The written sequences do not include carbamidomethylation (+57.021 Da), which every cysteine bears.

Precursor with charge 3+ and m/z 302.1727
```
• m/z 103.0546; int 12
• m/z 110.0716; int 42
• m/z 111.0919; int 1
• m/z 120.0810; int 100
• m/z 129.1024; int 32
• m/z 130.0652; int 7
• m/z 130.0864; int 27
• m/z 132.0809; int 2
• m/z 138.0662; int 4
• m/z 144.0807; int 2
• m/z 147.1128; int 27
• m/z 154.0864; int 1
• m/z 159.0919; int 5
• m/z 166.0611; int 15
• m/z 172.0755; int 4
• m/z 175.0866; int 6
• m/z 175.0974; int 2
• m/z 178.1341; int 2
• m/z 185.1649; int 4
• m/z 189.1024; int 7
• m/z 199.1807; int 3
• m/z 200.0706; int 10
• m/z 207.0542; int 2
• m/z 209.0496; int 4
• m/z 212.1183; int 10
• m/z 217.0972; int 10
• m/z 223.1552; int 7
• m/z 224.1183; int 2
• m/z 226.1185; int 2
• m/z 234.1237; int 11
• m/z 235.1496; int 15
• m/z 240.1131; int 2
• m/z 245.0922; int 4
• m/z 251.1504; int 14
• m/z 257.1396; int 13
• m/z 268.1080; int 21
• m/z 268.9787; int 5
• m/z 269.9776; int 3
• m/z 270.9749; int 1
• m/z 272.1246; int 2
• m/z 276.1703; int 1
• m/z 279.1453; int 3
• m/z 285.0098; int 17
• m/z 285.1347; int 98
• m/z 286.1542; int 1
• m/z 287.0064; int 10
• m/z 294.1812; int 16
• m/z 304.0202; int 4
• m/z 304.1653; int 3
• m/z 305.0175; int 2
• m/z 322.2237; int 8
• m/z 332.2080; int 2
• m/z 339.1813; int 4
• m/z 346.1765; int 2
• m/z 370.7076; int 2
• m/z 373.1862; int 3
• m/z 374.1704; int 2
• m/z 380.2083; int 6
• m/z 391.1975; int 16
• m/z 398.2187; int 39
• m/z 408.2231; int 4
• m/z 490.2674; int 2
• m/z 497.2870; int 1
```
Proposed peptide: FHLVNFK (prob. 0.98)
Mods: none
Molecular formula: C45H65N11O9
Precursor error: -0.4 ppm
Cleavages seen: 5 of 6
Cleavage: one end was not made by the enzyme
Order not shown by the fragments: F1-H2
Interpreted peaks:
120.0810 immonium F
285.1347 b2
110.0716 immonium H
398.2187 b3
129.1024 y1-H2O
130.0864 y1-NH3
147.1128 y1
391.1975 y3-NH3
294.1812 y2
251.1504 internal-HL
257.1396 a2
223.1552 internal-HL-CO
380.2083 b3-H2O
408.2231 y3
490.2674 y4-NH3
370.7076 y6-NH3++
276.1703 y2-H2O
497.2870 b4

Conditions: Organism: Rattus norvegicus. Sample details: method: nanoLC-MS/MS, data-dependent acquisition, label-free. Peptides were generated by digestion with trypsin.